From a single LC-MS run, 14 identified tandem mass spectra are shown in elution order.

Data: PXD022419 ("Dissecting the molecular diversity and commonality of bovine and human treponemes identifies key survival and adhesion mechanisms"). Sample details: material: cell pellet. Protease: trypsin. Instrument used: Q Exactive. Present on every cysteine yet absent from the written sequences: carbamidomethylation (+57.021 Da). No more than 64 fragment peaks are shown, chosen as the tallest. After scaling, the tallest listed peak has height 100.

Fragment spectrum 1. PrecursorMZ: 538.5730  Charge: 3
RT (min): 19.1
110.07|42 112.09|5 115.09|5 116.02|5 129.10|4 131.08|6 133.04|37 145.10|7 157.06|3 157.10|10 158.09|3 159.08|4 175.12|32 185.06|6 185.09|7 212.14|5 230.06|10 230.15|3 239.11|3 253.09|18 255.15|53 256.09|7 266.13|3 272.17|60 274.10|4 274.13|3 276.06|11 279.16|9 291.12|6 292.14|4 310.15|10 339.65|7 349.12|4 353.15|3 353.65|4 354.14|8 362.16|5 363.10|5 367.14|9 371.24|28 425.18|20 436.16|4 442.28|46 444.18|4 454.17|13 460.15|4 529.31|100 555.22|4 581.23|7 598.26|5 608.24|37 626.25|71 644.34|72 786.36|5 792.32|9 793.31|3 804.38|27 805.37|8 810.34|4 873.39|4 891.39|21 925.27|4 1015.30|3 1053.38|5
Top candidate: ATHDNSPSCDSAVPR (0.99)
Annotated peaks: [(110.07, "Imm-H"), (112.09, "Imm-R-NH3"), (131.08, "int SA-CO"), (133.04, "Imm-C(cam)"), (145.10, "a2"), (157.10, "int SP-CO"), (158.09, "y1-NH3"), (159.08, "int SA"), (175.12, "y1"), (185.09, "int SP"), (239.11, "int TH"), (253.09, "int HD"), (255.15, "y2-NH3"), (256.09, "int DSA-H2O"), (272.17, "y2"), (274.10, "int DSA"), (276.06, "int CD"), (292.14, "b3-H2O"), (310.15, "b3"), (353.15, "b7-H2O++"), (353.65, "b7-NH3++"), (354.14, "int THD"), (362.16, "b7++"), (363.10, "int SCD"), (367.14, "int HDN"), (371.24, "y3"), (425.18, "b4"), (442.28, "y4"), (454.17, "int HDNS"), (460.15, "int PSCD"), (529.31, "y5"), (598.26, "a6"), (608.24, "b6-H2O"), (626.25, "b6"), (644.34, "y6"), (786.36, "y7-H2O"), (792.32, "b8-H2O"), (793.31, "b8-NH3"), (804.38, "y7"), (810.34, "b8"), (873.39, "y8-H2O"), (891.39, "y8")]

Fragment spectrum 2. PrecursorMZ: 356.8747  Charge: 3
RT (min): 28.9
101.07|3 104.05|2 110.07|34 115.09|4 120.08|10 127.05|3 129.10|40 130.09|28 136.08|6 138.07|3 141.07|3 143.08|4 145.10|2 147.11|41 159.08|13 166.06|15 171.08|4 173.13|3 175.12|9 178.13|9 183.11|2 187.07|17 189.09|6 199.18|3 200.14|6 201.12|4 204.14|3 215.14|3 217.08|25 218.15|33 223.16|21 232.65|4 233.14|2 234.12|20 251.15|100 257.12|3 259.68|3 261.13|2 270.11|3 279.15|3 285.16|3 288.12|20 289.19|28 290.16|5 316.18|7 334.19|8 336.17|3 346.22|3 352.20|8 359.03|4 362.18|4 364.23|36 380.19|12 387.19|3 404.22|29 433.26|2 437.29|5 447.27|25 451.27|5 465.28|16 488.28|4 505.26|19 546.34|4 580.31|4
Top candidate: LHLTVTDAAK (0.99)
Annotated peaks: [(110.07, "Imm-H"), (115.09, "int AA-CO"), (129.10, "y1-H2O"), (130.09, "y1-NH3"), (143.08, "int AA"), (145.10, "y3++"), (147.11, "y1"), (159.08, "int DA-CO"), (187.07, "int DA"), (189.09, "int TD-CO"), (200.14, "y2-H2O"), (201.12, "y2-NH3"), (215.14, "int LT"), (217.08, "int TD"), (218.15, "y2"), (223.16, "a2"), (233.14, "b2-H2O"), (251.15, "b2"), (270.11, "int TDA-H2O"), (288.12, "int TDA"), (289.19, "y3"), (334.19, "int HLT-H2O"), (346.22, "b3-H2O"), (352.20, "int HLT"), (364.23, "b3"), (387.19, "y4-NH3"), (404.22, "y4"), (447.27, "b4-H2O"), (451.27, "int HLTV"), (465.28, "b4"), (505.26, "y5"), (546.34, "b5-H2O")]

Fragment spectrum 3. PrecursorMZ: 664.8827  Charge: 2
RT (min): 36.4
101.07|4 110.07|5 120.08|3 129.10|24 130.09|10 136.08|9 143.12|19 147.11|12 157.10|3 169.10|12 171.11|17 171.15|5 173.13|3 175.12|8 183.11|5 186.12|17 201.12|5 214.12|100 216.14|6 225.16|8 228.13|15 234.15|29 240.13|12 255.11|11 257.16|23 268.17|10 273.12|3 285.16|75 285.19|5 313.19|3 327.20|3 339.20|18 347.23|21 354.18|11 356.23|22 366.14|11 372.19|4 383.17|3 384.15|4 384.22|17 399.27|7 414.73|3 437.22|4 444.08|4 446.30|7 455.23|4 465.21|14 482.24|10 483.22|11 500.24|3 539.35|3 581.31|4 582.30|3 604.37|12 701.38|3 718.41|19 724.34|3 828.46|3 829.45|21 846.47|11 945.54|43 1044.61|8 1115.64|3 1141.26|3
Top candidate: GGVAVVQNGTVLSK (0.99)
Annotated peaks: [(101.07, "Imm-Q"), (129.10, "y1-H2O"), (130.09, "y1-NH3"), (143.12, "int VA-CO"), (147.11, "y1"), (157.10, "int GV"), (171.11, "int VA"), (173.13, "int TV-CO"), (183.11, "int TV-H2O"), (186.12, "a3"), (201.12, "int TV"), (214.12, "b3"), (216.14, "y2-H2O"), (228.13, "int VQ"), (234.15, "y2"), (255.11, "int NGT-H2O"), (257.16, "a4"), (273.12, "int NGT"), (285.16, "b4"), (327.20, "int VVQ"), (347.23, "y3"), (356.23, "a5"), (372.19, "int NGTV"), (384.22, "b5"), (414.73, "y8-H2O++"), (446.30, "y4"), (604.37, "y6"), (701.38, "y7-NH3"), (718.41, "y7"), (828.46, "y8-H2O"), (829.45, "y8-NH3"), (846.47, "y8"), (945.54, "y9"), (1044.61, "y10"), (1115.64, "y11")]

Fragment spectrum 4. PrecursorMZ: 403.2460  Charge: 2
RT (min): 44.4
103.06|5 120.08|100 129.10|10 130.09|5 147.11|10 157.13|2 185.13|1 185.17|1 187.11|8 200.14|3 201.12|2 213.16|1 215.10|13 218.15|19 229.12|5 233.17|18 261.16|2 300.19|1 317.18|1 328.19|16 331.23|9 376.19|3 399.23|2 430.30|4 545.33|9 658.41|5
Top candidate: FLDVIAK (0.99)
Annotated peaks: [(120.08, "Imm-F"), (129.10, "y1-H2O"), (130.09, "y1-NH3"), (147.11, "y1"), (157.13, "int IA-CO"), (185.13, "int IA"), (185.17, "int VI-CO"), (187.11, "int DV-CO"), (200.14, "y2-H2O"), (201.12, "y2-NH3"), (213.16, "int VI"), (215.10, "int DV"), (218.15, "y2"), (229.12, "int LD"), (233.17, "a2"), (261.16, "b2"), (328.19, "int LDV"), (331.23, "y3"), (376.19, "b3"), (399.23, "int DVIA"), (430.30, "y4"), (545.33, "y5"), (658.41, "y6")]

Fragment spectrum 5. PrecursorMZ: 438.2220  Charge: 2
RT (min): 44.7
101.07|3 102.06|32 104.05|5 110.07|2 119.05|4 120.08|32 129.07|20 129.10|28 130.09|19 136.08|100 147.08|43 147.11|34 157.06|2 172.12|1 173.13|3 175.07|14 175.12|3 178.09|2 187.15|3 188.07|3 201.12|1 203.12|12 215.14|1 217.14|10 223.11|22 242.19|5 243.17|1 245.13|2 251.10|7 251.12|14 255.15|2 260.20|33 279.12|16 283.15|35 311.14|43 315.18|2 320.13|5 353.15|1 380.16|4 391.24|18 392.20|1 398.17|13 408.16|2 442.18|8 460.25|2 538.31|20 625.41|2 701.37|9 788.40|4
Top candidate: SSYFMLK (0.99)
Annotated peaks: [(104.05, "Imm-M"), (120.08, "Imm-F"), (129.10, "y1-H2O"), (130.09, "y1-NH3"), (136.08, "Imm-Y"), (147.08, "a2"), (147.11, "y1"), (157.06, "b2-H2O"), (175.07, "b2"), (217.14, "int ML-CO"), (223.11, "int SY-CO"), (242.19, "y2-H2O"), (243.17, "y2-NH3"), (245.13, "int ML"), (251.10, "int SY"), (251.12, "int FM-CO"), (260.20, "y2"), (279.12, "int FM"), (283.15, "int YF-CO"), (311.14, "int YF"), (320.13, "b3-H2O"), (380.16, "int SYF-H2O"), (391.24, "y3"), (398.17, "int SYF"), (442.18, "int YFM"), (538.31, "y4"), (701.37, "y5"), (788.40, "y6")]

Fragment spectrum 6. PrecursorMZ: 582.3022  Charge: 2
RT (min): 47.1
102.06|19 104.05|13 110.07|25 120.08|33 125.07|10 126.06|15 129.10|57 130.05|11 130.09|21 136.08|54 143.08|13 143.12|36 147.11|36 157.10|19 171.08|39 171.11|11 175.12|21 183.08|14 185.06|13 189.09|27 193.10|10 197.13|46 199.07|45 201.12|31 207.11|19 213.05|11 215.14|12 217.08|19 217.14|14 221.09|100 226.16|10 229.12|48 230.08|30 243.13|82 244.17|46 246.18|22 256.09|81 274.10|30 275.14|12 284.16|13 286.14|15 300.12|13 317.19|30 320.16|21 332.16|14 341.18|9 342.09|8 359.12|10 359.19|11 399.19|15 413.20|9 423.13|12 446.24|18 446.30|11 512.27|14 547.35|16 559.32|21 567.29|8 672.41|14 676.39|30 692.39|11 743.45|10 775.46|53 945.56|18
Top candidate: DNEIYSVVPK (0.90)
Annotated peaks: [(102.06, "Imm-E"), (129.10, "y1-H2O"), (130.09, "y1-NH3"), (136.08, "Imm-Y"), (147.11, "y1"), (213.05, "b2-NH3"), (226.16, "y2-H2O"), (230.08, "b2"), (244.17, "y2"), (342.09, "b3-NH3"), (359.12, "b3"), (692.39, "y6")]
Probably mixed in: GSHTLAMESSALIEAAR/3 at m/z 581.96, with y1 175.12, y3 317.19, y4 446.24, y5 559.32, b6 567.29, y6 672.41, y7 743.45

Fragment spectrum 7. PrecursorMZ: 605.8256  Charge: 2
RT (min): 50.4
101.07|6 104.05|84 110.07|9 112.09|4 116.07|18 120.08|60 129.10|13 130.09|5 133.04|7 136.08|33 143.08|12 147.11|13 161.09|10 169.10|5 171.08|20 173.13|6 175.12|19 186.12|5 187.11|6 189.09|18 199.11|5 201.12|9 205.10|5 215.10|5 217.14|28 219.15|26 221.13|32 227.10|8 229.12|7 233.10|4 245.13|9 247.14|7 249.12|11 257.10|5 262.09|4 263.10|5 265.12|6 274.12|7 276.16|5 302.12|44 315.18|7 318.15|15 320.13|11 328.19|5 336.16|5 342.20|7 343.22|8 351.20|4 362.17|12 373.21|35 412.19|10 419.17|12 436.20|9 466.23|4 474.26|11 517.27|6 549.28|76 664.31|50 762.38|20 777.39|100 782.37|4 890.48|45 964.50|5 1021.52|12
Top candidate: VFDVIYTPEK (0.99)
Annotated peaks: [(120.08, "Imm-F"), (129.10, "y1-H2O"), (130.09, "y1-NH3"), (136.08, "Imm-Y"), (147.11, "y1"), (219.15, "a2"), (247.14, "b2"), (362.17, "b3"), (373.21, "y3"), (474.26, "y4"), (964.50, "y8")]
Probably mixed in: TFSIPAQDFGK/2 at m/z 605.81, with b2 249.12, b3 336.16, y3 351.20, y4 466.23, y7 762.38

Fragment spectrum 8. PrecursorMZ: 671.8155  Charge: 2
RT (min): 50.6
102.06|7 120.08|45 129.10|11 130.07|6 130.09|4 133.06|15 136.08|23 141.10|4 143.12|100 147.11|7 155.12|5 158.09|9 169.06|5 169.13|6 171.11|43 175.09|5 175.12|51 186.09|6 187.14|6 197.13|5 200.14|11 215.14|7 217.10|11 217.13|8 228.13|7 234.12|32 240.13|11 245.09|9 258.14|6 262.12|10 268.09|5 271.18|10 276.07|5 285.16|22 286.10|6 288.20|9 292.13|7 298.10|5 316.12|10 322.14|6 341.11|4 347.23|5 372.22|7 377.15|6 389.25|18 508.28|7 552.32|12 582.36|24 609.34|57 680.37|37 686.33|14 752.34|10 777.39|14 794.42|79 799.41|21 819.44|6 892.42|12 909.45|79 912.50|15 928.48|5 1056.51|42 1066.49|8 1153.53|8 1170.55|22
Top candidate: DCTFTEELTVK (0.90)
Annotated peaks: [(102.06, "Imm-E"), (120.08, "Imm-F"), (129.10, "y1-H2O"), (130.09, "y1-NH3"), (147.11, "y1"), (276.07, "b2"), (347.23, "y3"), (819.44, "y7")]
Probably mixed in: GLNFDNAGYTLR/2 at m/z 670.84, with b2 171.11, y1 175.12, b3 285.16, y2 288.20, y3 389.25, y4 552.32, y5 609.34, y6 680.37, y7 794.42, y8 909.45, y9 1056.51, y10 1170.55

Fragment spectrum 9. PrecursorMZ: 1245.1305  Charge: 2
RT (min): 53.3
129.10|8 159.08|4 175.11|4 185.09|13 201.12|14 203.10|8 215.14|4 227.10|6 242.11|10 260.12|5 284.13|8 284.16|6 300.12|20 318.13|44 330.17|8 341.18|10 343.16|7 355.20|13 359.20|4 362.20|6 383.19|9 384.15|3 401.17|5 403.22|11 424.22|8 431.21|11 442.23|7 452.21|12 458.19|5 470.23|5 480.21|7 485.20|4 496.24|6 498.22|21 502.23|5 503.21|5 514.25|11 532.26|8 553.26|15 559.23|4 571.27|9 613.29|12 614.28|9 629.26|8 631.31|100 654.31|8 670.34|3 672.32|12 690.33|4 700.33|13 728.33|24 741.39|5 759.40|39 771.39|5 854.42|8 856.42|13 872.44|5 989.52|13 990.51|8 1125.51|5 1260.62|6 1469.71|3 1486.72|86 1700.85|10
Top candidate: TTDITGTVTLPEGVDMVKPGDNTK (0.99)
Annotated peaks: [(129.10, "y1-H2O"), (159.08, "int TG"), (175.11, "a2"), (185.09, "b2-H2O"), (201.12, "int TV"), (203.10, "b2"), (215.14, "int IT"), (227.10, "int PE"), (242.11, "int TGT-H2O"), (260.12, "int TGT"), (284.13, "int PEG"), (300.12, "b3-H2O"), (318.13, "b3"), (330.17, "int TDI"), (362.20, "y3"), (383.19, "int PEGV"), (401.17, "int EGVD"), (403.22, "a4"), (431.21, "b4"), (485.20, "int PGDNT"), (498.22, "int PEGVD"), (514.25, "b5-H2O"), (532.26, "b5"), (571.27, "b6-H2O"), (613.29, "y6-H2O"), (614.28, "y6-NH3"), (629.26, "int PEGVDM"), (631.31, "y6"), (672.32, "b7-H2O"), (690.33, "b7"), (741.39, "y7-H2O"), (759.40, "y7"), (771.39, "b8-H2O"), (872.44, "b9-H2O"), (989.52, "y9"), (1260.62, "y12"), (1486.72, "y14"), (1700.85, "y16")]

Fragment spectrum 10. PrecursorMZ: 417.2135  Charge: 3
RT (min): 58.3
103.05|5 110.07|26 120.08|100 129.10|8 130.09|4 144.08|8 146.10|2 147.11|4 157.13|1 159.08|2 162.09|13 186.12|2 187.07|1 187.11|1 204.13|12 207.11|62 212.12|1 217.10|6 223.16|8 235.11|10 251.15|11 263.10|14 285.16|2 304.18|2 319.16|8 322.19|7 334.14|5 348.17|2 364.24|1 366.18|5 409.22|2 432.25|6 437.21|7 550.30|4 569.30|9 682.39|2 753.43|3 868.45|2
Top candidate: SFFDALHIDGK (0.99)
Annotated peaks: [(110.07, "Imm-H"), (120.08, "Imm-F"), (129.10, "y1-H2O"), (130.09, "y1-NH3"), (147.11, "y1"), (159.08, "int DA-CO"), (186.12, "y2-H2O"), (187.07, "int DA"), (187.11, "y2-NH3"), (204.13, "y2"), (207.11, "a2"), (217.10, "b2-H2O"), (223.16, "int LH-CO"), (235.11, "b2"), (251.15, "int LH"), (263.10, "int FD"), (285.16, "y5++"), (319.16, "y3"), (322.19, "int ALH"), (334.14, "int FDA"), (364.24, "int LHI"), (366.18, "int HID"), (432.25, "y4"), (437.21, "int DALH"), (569.30, "y5"), (682.39, "y6"), (753.43, "y7"), (868.45, "y8")]

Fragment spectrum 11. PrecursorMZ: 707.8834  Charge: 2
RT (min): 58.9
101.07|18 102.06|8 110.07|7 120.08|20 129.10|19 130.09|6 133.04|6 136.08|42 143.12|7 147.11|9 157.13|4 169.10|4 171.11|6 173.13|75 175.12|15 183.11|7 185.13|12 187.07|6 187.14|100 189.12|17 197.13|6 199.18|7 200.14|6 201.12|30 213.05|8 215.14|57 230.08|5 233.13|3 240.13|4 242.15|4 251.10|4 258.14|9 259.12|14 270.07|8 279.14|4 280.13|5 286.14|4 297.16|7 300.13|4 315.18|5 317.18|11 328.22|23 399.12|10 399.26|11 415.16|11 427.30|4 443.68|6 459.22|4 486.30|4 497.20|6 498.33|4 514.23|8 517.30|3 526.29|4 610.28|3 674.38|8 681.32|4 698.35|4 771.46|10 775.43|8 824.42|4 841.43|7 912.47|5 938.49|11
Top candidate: TILAVDNNAQVSLG (0.99)
Annotated peaks: [(101.07, "Imm-Q"), (171.11, "y2-H2O"), (187.14, "a2"), (189.12, "y2"), (197.13, "b2-H2O"), (215.14, "b2"), (258.14, "y3-H2O"), (286.14, "int AVD"), (300.13, "int NNA"), (328.22, "b3"), (399.26, "b4"), (415.16, "int DNNA"), (498.33, "b5"), (824.42, "b8-NH3"), (841.43, "b8"), (912.47, "b9")]
Probably mixed in: NPDGSITGPWCYTTSPTLR/3 at m/z 708.34, with y1 175.12, y4 486.30, y6 674.38, y7 775.43, y8 938.49

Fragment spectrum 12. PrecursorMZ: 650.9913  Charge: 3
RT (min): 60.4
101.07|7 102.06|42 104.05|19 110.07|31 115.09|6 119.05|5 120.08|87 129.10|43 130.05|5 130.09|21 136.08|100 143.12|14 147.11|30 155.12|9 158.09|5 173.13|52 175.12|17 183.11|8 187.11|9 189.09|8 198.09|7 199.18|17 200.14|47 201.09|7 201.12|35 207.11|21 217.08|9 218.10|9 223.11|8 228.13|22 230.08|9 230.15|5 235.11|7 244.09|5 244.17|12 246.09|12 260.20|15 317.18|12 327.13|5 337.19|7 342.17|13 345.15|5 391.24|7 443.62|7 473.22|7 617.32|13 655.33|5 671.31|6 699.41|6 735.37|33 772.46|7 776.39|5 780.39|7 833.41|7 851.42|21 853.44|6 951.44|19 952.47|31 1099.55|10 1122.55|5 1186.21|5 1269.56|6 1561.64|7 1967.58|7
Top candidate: NINMVTVEVSEGSAEMLK (0.90)
Annotated peaks: [(102.06, "Imm-E"), (104.05, "Imm-M"), (129.10, "y1-H2O"), (130.09, "y1-NH3"), (147.11, "y1"), (200.14, "a2"), (228.13, "b2"), (260.20, "y2"), (342.17, "b3"), (391.24, "y3"), (473.22, "b4"), (655.33, "b6-H2O"), (735.37, "y7"), (951.44, "y9")]
Probably mixed in: SLFTAYAEELR/2 at m/z 650.33, with y1 175.12, b2 201.12, y5 617.32, y6 780.39, y7 851.42, y8 952.47, y9 1099.55

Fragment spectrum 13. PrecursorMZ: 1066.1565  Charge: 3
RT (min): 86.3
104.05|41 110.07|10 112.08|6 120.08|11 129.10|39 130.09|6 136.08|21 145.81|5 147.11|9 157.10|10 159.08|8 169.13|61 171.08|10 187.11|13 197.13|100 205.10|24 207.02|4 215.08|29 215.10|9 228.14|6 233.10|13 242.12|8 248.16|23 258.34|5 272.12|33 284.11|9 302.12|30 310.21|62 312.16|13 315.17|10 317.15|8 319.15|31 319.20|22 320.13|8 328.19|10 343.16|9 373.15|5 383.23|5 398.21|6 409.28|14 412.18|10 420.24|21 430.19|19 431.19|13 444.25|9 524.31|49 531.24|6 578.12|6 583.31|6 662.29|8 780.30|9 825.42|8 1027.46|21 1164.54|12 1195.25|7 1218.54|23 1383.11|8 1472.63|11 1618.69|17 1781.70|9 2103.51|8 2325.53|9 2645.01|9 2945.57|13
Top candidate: MTSAGVDVPVLVDMYFCFHSDGNAYTATK (0.90)
Annotated peaks: [(104.05, "Imm-M"), (110.07, "Imm-H"), (120.08, "Imm-F"), (129.10, "y1-H2O"), (130.09, "y1-NH3"), (136.08, "Imm-Y"), (147.11, "y1"), (205.10, "a2"), (215.08, "b2-H2O"), (228.14, "int AGV"), (233.10, "b2"), (248.16, "y2"), (272.12, "int GVD"), (302.12, "b3-H2O"), (310.21, "int PVL"), (312.16, "int DVP"), (315.17, "int SAGV"), (319.20, "y3"), (320.13, "b3"), (328.19, "int LVD"), (343.16, "int AGVD"), (373.15, "b4-H2O"), (409.28, "int VPVL"), (420.24, "y4"), (524.31, "int PVLVD"), (583.31, "y5"), (662.29, "b7"), (825.42, "y8"), (1027.46, "y10"), (1164.54, "y11"), (1218.54, "y21++"), (1618.69, "y14")]

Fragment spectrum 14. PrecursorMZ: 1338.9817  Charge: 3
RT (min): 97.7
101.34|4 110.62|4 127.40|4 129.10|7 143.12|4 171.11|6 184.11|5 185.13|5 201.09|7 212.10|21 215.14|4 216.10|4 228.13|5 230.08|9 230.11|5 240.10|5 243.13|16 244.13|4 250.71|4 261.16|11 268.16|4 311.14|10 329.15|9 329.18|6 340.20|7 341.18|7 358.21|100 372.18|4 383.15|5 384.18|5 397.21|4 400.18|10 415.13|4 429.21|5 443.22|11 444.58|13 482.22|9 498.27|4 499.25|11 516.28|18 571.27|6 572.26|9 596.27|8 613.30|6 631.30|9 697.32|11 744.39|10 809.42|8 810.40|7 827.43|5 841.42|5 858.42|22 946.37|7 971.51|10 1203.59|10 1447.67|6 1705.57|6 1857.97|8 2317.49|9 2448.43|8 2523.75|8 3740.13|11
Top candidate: AVDNVNTIIAEELEGMDALEQAEIDQTMLNLDGTPNK (0.90)
Annotated peaks: [(129.10, "y1-H2O"), (143.12, "a2"), (171.11, "b2"), (184.11, "int PN-CO"), (185.13, "int IA"), (201.09, "int AE"), (212.10, "int PN"), (215.14, "int TI"), (216.10, "int NT"), (228.13, "int LN"), (230.08, "int DN"), (230.11, "int QT"), (243.13, "int EL"), (244.13, "y2-NH3"), (261.16, "y2"), (329.15, "int VDN"), (329.18, "int NTI"), (340.20, "y3-H2O"), (341.18, "y3-NH3"), (358.21, "y3"), (372.18, "int EEL"), (383.15, "b4-NH3"), (400.18, "b4"), (429.21, "int NVNT"), (443.22, "int IAEE"), (482.22, "b5-NH3"), (498.27, "y5-H2O"), (499.25, "b5"), (516.28, "y5"), (596.27, "b6-NH3"), (613.30, "b6"), (631.30, "y6"), (697.32, "b7-NH3"), (744.39, "y7"), (809.42, "b8-H2O"), (810.40, "b8-NH3"), (827.43, "b8"), (841.42, "y8-NH3"), (858.42, "y8"), (971.51, "y9"), (1203.59, "y11")]